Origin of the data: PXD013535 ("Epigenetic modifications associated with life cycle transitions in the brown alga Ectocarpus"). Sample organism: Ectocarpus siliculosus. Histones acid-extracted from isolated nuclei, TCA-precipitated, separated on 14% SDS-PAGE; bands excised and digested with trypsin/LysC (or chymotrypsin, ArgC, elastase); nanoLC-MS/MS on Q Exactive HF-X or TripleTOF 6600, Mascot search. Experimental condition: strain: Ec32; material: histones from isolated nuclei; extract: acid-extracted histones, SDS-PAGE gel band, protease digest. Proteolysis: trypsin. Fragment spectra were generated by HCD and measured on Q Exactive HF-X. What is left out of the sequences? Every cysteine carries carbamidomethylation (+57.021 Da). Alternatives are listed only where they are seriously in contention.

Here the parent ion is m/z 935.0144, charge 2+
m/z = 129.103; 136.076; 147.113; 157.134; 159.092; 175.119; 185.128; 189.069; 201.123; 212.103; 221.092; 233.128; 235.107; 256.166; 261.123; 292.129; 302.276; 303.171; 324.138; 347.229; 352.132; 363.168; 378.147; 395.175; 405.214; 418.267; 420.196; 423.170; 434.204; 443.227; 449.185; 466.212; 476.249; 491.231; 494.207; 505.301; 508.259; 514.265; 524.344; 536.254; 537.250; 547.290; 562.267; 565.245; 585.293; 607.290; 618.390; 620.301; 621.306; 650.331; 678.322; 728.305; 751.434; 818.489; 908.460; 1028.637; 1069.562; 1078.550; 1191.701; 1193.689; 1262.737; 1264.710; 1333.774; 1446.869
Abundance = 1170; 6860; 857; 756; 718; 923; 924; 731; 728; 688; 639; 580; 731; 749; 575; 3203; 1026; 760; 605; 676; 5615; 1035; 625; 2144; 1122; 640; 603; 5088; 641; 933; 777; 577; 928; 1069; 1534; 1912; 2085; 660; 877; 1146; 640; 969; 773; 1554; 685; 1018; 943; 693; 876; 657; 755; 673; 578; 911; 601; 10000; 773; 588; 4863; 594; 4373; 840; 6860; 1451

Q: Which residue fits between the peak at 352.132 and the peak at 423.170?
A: Observed 71.038, residue mass 71.037, matched to alanine (A).

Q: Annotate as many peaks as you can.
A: {"147.11": "y1", "347.23": "y3", "418.27": "y4", "505.30": "y5", "1028.64": "y10", "1191.70": "y11", "1262.74": "y12", "1333.77": "y13", "1446.87": "y14", "189.07": "b2", "352.13": "b3", "423.17": "b4", "536.25": "b5", "607.29": "b6", "678.32": "b7", "129.10": "y1-H2O", "324.14": "a3", "395.18": "a4", "508.26": "a5", "650.33": "a7", "157.13": "int. AI-CO", "185.13": "int. AI", "201.12": "int. LS", "221.09": "int. GY", "233.13": "int. YP-CO", "235.11": "int. YA", "256.17": "int. AIA", "261.12": "int. YP", "292.13": "int. GYA", "405.21": "int. GYAI", "524.34": "int. PLSLL", "136.08": "immonium Y"}

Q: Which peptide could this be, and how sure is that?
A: MGYAIAAYPLSLLSASIK
Certainty: 0.99